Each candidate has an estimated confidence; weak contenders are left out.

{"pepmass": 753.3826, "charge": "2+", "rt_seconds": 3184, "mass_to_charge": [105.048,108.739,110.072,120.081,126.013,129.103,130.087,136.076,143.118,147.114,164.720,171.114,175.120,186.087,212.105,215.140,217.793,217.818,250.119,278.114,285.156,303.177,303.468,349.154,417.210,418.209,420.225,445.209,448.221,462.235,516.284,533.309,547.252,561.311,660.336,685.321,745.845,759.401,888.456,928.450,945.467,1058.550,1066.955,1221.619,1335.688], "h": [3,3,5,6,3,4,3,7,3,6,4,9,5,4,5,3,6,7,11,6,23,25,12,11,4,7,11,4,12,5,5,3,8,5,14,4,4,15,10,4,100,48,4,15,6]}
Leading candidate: VANYLGEVLEDQR (0.99)
PTMs: none
Molecular formula: C65H104N18O23
Monoisotopic mass: 1504.7522 Da
Share of listed intensity explained: 78%
Bond coverage: 11 of 12
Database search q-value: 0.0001
Neutral mass: 1504.751 Da
Residues whose order the peaks leave open: V1-A2
Peak annotations: immonium Y at 136.076, a(2) at 143.118, b(2) at 171.114, y(1) at 175.120, internal-AN at 186.087, internal-NY-CO at 250.119, internal-NY at 278.114, b(3) at 285.156, y(2) at 303.177, internal-ANY at 349.154, y(3) at 418.209, a(4) at 420.225, b(4) at 448.221, internal-ANYL at 462.235, a(5) at 533.309, y(4) at 547.252, b(5) at 561.311, y(5) at 660.336, y(6) at 759.401, y(7) at 888.456, y(8)-NH3 at 928.450, y(8) at 945.467, y(9) at 1058.550, y(10) at 1221.619

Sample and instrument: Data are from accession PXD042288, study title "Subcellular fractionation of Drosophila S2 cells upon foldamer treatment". Source organism: Drosophila melanogaster. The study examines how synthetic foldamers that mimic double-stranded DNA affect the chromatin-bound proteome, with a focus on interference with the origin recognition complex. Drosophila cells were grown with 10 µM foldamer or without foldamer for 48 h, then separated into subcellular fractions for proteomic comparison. Sample details: material: cultured cells; medium: Schneider's Drosophila medium; time: 48 h. Digestion was done with trypsin. The mass spectrometer used was Q Exactive HF, with HCD as the fragmentation method.